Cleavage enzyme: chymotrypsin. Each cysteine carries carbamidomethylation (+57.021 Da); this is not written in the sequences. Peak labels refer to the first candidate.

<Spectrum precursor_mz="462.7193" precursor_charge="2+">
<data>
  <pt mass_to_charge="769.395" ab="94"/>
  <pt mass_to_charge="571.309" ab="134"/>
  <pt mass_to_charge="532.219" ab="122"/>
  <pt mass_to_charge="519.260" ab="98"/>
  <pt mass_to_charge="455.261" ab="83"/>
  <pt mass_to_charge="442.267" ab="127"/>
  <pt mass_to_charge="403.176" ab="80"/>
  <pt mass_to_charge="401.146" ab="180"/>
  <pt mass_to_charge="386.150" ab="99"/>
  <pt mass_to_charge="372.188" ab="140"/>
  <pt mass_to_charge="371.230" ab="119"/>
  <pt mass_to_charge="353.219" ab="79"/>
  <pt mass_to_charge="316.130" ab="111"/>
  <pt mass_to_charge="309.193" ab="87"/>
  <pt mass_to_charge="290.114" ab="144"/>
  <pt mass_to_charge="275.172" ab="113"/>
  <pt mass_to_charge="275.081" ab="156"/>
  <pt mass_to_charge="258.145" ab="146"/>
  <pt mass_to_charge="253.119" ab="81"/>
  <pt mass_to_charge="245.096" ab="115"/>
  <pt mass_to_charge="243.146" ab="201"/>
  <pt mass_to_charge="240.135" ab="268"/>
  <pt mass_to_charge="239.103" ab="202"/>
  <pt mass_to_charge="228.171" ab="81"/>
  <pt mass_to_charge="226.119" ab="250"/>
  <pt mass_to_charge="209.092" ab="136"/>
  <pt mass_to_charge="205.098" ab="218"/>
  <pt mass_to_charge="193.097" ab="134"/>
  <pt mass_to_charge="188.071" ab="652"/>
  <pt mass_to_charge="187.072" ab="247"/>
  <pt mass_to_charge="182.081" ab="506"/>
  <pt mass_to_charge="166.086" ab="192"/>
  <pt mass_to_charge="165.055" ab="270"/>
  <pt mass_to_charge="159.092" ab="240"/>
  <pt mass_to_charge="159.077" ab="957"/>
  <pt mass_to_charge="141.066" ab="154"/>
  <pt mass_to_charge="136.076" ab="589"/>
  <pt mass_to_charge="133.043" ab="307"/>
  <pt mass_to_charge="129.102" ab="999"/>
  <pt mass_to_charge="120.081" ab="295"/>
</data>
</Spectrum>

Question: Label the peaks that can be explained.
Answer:
182.081	y1 +Y
239.103	y2 +G
258.145	b2 +KE
371.230	b3 +L
442.267	b4 +A
571.309	b5 +E
240.135	b2-H2O
353.219	b3-H2O
136.076	immonium Y

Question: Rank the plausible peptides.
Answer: KELAEDGY
Confidence: almost certain

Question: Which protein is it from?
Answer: Small ribosomal subunit protein uS3 (rps-3, P48152), residues 29 to 36.